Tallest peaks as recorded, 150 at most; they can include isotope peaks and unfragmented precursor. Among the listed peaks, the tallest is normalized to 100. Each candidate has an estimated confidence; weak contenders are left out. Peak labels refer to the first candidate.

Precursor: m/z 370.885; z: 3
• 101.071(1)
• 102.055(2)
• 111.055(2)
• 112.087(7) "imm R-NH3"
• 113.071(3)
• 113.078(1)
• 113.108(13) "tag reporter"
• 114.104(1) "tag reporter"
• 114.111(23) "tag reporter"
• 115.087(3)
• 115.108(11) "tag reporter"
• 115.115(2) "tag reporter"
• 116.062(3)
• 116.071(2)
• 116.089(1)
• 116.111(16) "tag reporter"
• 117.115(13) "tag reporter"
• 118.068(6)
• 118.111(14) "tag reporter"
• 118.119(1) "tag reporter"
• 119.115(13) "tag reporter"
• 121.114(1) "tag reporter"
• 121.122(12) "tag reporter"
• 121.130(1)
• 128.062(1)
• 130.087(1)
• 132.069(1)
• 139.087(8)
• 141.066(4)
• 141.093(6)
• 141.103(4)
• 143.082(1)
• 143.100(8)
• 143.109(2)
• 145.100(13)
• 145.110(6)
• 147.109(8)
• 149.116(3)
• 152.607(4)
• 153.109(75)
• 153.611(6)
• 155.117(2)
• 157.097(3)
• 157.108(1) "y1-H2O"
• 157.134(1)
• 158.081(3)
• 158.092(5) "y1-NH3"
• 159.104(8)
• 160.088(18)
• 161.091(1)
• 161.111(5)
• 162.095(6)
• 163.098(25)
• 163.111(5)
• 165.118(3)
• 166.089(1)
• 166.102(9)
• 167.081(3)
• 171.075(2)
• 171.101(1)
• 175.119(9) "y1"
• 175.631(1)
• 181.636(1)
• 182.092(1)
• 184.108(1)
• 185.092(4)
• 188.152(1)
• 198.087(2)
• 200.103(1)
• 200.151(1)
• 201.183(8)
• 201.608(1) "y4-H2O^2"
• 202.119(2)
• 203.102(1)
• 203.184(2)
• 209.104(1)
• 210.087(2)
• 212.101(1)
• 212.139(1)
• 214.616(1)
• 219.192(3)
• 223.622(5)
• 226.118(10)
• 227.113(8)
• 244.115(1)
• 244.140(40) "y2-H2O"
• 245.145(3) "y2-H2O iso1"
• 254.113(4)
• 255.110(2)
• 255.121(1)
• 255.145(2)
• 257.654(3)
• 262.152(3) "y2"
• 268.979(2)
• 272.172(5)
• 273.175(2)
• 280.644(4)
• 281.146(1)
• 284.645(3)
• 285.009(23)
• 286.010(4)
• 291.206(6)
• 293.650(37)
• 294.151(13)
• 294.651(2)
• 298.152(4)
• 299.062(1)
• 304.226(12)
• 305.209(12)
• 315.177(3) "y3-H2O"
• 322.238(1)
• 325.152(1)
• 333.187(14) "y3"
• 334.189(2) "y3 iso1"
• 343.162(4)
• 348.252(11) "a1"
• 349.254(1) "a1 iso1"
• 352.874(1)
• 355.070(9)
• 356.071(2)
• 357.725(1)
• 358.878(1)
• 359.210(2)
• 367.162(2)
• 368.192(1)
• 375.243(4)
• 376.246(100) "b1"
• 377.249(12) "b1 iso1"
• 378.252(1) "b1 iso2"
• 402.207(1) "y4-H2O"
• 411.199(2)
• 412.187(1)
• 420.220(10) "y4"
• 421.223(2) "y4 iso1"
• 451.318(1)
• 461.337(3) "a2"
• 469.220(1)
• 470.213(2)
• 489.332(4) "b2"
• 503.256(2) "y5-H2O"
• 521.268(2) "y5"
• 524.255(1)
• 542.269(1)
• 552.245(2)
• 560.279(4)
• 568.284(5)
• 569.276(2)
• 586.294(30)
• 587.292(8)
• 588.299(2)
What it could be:
1. [iTRAQ8plex]-AITTSASR [99%]
Calculated monoisotopic mass: 1109.6347 Da; Matched intensity: 39%; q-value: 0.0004; Protein match: Phycobilisome rod linker polypeptide (cpcC1, B0JHB8); Location: 2-9; Taxon: Microcystis aeruginosa; Neutral mass: 1109.633 Da; Stretches of unproven order: none

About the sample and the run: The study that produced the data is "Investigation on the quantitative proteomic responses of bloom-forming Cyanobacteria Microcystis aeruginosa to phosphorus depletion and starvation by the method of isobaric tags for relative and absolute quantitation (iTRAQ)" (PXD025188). The sample was sourced from Microcystis aeruginosa. Cells ground in liquid nitrogen, TCA/acetone precipitation, SDT lysis, FASP trypsin digestion, 8-plex iTRAQ labelling, pooled, SCX fractionation into 15 fractions, C18 nanoLC-MS/MS (60 min) on Q Exactive, positive mode, top-10 HCD. Conditions of this sample: strain: FACHB-905; material: cells; medium: BG-11 with varied phosphorus; time: 7 days; mixed conditions: phosphorus 5.4 mg/L (2 replicates), 0.054 mg/L (3 replicates), 0 mg/L (3 replicates); fraction: SCX fraction 5. Peptides were generated by digestion with trypsin. Instrument: Q Exactive HF (fragmentation by HCD).